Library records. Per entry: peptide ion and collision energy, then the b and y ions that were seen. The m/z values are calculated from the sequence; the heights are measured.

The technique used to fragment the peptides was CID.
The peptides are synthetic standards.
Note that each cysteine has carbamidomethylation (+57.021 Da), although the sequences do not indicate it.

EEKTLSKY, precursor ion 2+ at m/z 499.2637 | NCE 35
182.081 87 y1
244.621 1 b4^2
259.092 6 b2
301.163 6 b5^2
310.176 17 y2
370.221 25 y6^2
387.187 9 b3
397.208 22 y3
408.727 100 b7^2
434.742 48 y7^2
488.235 4 b4
510.292 13 y4
601.319 25 b5
611.340 25 y5
688.351 10 b6
739.435 23 y6
816.446 29 b7
868.477 4 y7

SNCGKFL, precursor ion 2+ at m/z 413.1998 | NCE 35
132.102 15 y1
202.082 39 b2
232.647 2 y4^2
279.170 27 y2
312.662 28 y5^2
347.652 7 b6^2
362.113 25 b3
369.684 15 y6^2
407.265 31 y3
419.134 3 b4
464.287 57 y4
547.229 16 b5
624.317 100 y5
694.298 41 b6

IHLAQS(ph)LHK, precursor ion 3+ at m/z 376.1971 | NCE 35
147.113 11 y1
199.132 11 y3^2
251.150 100 b2
282.631 11 y4^2
284.172 7 y2
364.234 21 b3
397.256 7 y3
435.271 7 b4
438.721 82 y7^2
490.739 14 b8^2
507.250 64 y8^2
563.330 7 b5
564.254 7 y4

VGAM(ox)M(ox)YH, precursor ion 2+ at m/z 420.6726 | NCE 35
156.077 20 y1
157.097 26 b2
228.134 10 b3
307.109 8 y4^2
319.140 13 y2
342.628 100 y5^2
371.138 72 y6^2
375.170 16 b4
466.175 18 y3
522.205 3 b5
613.211 36 y4
684.248 42 y5
685.268 27 b6
741.269 95 y6

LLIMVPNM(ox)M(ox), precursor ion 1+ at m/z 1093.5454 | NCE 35
313.089 1 y2
427.132 1 y3
524.184 100 y4
570.368 2 b5
623.253 10 y5
667.421 2 b6
754.293 7 y6
781.464 1 b7
867.377 3 y7
928.499 9 b8
980.461 2 y8

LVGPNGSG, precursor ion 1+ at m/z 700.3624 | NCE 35
431.188 15 y5
481.277 4 b5
488.210 100 y6
538.298 4 b6
587.278 3 y7
625.330 8 b7

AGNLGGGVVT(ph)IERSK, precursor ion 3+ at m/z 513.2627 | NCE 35
243.109 13 b3
260.148 1 y4^2
316.690 2 y5^2
356.193 16 b4
390.246 1 y3
407.197 2 y6^2
413.214 3 b5
470.236 16 b6
506.265 3 y8^2
519.289 1 y4
527.257 2 b7
534.776 4 y9^2
563.287 22 y10^2
591.798 100 y11^2
626.326 1 b8
632.373 2 y5
648.340 33 y12^2
652.822 4 b13^2
696.338 12 b14^2
705.361 32 y13^2
725.394 15 b9
733.872 8 y14^2